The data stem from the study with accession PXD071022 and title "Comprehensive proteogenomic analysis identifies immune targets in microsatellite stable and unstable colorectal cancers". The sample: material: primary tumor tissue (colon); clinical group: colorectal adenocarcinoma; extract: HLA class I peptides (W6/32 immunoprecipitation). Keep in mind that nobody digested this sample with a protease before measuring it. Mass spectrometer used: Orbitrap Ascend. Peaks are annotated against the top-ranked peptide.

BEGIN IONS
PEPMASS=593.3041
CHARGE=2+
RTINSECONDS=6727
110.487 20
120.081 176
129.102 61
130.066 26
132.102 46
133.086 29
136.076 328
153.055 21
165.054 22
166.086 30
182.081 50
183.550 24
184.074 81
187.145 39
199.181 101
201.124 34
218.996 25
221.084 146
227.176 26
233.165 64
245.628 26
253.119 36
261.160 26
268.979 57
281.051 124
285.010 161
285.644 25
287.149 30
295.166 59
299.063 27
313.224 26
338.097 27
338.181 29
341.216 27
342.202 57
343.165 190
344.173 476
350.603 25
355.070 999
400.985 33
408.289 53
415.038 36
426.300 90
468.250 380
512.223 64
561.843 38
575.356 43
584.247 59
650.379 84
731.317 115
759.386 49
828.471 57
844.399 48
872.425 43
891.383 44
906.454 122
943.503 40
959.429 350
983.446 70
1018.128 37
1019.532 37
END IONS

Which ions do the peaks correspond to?
immonium F (120.081); immonium Y (136.076); y1 (182.081); a2 (199.181); b2 (227.176); y2 (338.181); b3 (342.202); y4 (584.247); y5 (731.317); y6 (844.399); y7 (959.429)

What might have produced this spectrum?
LLDLFMDRY (0.99)

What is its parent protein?
Cyclin-J (CCNJ, Q5T5M9), residues 67 to 75.

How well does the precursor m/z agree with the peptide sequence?
The m/z calculates to 593.3023, so the error is +3.1 ppm.

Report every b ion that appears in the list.
b2 and b3.